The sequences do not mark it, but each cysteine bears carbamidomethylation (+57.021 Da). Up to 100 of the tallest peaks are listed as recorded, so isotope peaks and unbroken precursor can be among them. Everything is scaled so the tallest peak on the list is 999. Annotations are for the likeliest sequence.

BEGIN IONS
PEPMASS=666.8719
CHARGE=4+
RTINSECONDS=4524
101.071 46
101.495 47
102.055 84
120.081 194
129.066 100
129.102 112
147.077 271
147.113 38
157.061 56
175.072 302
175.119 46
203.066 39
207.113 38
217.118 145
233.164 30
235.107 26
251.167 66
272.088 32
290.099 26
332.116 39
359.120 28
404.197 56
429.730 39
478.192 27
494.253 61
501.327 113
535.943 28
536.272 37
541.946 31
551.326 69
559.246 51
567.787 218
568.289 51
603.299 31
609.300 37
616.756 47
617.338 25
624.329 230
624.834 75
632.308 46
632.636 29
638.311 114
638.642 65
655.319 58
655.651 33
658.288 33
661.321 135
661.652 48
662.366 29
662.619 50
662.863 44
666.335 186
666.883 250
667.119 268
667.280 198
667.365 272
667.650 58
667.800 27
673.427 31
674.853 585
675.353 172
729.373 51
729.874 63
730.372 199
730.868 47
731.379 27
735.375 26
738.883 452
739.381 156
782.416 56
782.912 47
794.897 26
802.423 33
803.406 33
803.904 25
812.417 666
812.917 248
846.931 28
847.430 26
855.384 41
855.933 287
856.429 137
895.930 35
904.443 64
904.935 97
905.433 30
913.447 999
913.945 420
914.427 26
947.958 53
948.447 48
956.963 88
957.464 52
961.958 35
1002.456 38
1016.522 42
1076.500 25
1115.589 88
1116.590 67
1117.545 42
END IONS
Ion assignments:
y1 +K	147.113
y6	673.427
y10^2+	551.326
b8	948.447
b9 +Q	1076.500
b13^2+	782.416
y1-H2O	129.102
y2-NH3	217.118
a1	102.055
precursor-H2O^4+	662.366
precursor-NH3^4+	662.619
Q immonium	101.071
F immonium	120.081
b13^2+ isotope	782.912
Interpretation: ELFRTDGEQVLKFPPPHVIQVSK (prob. 90%)
Modified residues: none
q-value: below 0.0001
Stretches of unproven order: E1-E8, V10-F13, P14-H17, V18-S22

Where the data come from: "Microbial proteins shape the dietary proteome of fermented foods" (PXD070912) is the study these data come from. Sample conditions: material: tempeh; extract: SDS lysate, S-Trap tryptic peptides. Digestion of the proteins employed trypsin. Spectra from Orbitrap Exploris 480, fragmentation method HCD.